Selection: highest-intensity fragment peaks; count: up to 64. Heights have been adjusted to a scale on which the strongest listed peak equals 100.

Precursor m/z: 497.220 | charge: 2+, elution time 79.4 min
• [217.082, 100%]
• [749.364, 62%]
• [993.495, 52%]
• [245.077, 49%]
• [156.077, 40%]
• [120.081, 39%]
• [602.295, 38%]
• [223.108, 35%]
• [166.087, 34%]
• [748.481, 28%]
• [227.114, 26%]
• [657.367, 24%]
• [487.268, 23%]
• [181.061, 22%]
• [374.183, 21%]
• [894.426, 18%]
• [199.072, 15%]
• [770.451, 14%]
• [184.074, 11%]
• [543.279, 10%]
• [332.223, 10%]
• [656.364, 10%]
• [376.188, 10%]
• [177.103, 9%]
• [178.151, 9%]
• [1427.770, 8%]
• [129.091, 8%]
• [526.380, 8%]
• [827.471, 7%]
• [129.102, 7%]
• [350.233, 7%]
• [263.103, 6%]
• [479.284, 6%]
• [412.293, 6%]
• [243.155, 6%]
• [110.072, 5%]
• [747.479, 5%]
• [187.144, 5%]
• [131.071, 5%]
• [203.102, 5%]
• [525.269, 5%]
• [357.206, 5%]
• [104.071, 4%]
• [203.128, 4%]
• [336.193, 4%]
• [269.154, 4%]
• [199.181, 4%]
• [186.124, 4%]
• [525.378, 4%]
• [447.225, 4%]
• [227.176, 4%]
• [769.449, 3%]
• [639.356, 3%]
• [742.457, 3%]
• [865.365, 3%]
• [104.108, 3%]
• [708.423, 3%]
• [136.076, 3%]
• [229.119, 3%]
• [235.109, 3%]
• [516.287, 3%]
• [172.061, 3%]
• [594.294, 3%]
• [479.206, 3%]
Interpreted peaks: 156.077 [y1] | 227.114 [y2] | 374.183 [y3] | 487.268 [y4] | 602.295 [y5] | 749.364 [y6] | 245.077 [b2] | 217.082 [a2] | 229.119 [internal DL] | 235.109 [internal FD-CO] | 263.103 [internal FD] | 376.188 [internal FDL] | 447.225 [internal DLFA] | 110.072 [H immonium] | 120.081 [F immonium]
Match: DEFDLFAH, 99%
Modifications: none | Elemental formula: C46H60N10O15 | Explained intensity: 48% | Neutral mass: 992.425 Da | Order taken from the database: D1-E2
Further peaks fit a co-eluting peptide: DEGKLLIGF [z=2] - 166.087 [y1] | 223.108 [y2] | 336.193 [y3] | 543.279 [b5] | 656.364 [b6] | 747.479 [y7] | 769.449 [b7]

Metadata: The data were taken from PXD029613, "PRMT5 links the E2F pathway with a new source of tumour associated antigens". In terms of species, the sample is from Homo sapiens. Sample details: strain: HCT116; material: colon cancer cells. Peptides analyzed as is, no protease digest. Mass spectrometer: Orbitrap Fusion Lumos.